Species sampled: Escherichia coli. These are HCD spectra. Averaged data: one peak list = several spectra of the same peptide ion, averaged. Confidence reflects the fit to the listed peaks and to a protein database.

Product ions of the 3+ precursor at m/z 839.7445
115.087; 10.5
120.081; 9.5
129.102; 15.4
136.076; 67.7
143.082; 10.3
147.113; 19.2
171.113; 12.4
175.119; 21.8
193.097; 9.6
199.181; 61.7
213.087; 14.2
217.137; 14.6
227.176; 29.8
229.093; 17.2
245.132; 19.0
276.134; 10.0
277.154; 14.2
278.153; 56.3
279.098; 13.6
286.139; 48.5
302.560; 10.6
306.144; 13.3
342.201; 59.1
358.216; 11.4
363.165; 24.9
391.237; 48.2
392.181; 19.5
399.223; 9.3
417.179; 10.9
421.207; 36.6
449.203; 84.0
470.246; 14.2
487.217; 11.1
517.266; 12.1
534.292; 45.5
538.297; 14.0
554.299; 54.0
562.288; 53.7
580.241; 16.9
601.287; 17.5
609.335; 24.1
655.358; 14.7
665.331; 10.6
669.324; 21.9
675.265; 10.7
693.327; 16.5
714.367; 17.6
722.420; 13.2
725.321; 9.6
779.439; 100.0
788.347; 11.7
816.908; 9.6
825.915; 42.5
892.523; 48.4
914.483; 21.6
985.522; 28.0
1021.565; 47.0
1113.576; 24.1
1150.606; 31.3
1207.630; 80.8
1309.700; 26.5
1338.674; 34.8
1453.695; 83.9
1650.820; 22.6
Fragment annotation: 175.119 y1 +R, 470.246 y4 +GTH, 601.287 y5 +M, 714.367 y6 +I, 914.483 y8 +SL, 985.522 y9 +A, 1113.576 y10 +Q, 1309.700 y12 +PV, 655.358 y12++, 1650.820 y15 +PDE, 825.915 y15++, 306.144 b2 +IY(+28.99), 363.165 b3 +G, 816.908 y15-H2O++, 278.153 a2, 358.216 internal LIM, 136.076 Imm-Y
Top hit: IY(+28.99)GYNNIPDEPVQASLIMGTHR [99%]
Modified residues: nitrosylation on Y2 | Elemental formula: C110H169N31O35S | Calculated mass: 2516.2118 Da | Matched intensity: 24% | Stretches of unproven order: I1-Y2, Y4-I7, P8-E10, P11-V12, S15-L16, G19-H21